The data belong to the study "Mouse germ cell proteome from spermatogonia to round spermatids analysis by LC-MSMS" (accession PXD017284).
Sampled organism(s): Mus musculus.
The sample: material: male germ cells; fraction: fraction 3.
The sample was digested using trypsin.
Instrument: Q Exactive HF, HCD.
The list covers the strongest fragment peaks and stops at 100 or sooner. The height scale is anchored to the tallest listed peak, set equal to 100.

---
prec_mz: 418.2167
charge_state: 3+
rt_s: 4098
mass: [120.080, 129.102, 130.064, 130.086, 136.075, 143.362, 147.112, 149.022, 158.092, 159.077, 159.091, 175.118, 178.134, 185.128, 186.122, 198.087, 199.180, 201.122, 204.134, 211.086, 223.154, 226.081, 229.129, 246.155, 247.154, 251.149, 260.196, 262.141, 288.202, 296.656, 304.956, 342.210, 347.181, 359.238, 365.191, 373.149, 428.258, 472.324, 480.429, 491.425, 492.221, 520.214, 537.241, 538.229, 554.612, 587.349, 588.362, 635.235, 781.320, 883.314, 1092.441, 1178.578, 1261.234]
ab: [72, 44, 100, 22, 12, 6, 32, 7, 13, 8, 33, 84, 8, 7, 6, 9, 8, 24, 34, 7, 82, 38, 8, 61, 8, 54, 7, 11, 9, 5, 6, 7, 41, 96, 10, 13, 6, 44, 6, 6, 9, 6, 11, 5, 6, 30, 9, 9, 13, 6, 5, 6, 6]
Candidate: HINWDDLLAR
Match probability: 99%
Mods: none
Explained intensity: 50%
Protein match: Ribosomal protein S6 kinase beta-2 (Rps6kb2, Q9Z1M4)
Protein positions: 330-339
Measured neutral mass: 1251.628 Da
Order taken from the database: H1-I2, W4-D5
Peaks accounted for: y1-17 at 158.09, imm. W at 159.09, y1 at 175.12, int. LA at 185.13, a2 at 223.15, y2-17 at 229.13, y2 at 246.16, b2 at 251.15, y3-17 at 342.21, b3-18 at 347.18, y3 at 359.24, b3 at 365.19, y4 at 472.32, y5 at 587.35, b6 at 781.32